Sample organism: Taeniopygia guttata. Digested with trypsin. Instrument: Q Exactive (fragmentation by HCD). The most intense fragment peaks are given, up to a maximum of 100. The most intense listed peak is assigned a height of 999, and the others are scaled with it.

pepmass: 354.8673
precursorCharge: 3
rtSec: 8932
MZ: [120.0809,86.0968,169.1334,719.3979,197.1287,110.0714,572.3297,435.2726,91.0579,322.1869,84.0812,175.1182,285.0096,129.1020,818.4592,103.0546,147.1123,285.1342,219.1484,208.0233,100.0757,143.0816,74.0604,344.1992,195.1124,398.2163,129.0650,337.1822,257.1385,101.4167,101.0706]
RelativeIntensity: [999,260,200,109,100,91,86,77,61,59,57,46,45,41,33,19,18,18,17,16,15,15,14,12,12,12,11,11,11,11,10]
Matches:
- FPVFHLFR [very high]
PTMs: none | Molecular formula: C55H75N13O9 | Precursor error: -0.9 ppm | Backbone bonds with an ion: 6 of 7 | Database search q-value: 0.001 | From protein: Endoplasmic reticulum resident protein 29 (ERP29, A0A674GHL9) | Protein's organism: Taeniopygia guttata | Measured neutral mass: 1061.580 Da
Assigned peaks: y1 +R 175.1182, y2 +F 322.1869, y3 +L 435.2726, y4 +H 572.3297, y5 +F 719.3979, y6 +V 818.4592, b3 +FPV 344.1992, int(PV-CO) 169.1334, int(PV) 197.1287, int(FH-CO) 257.1385, int(FH) 285.1342, int(FHL) 398.2163, imm(L/I) 86.0968, imm(H) 110.0714, imm(F) 120.0809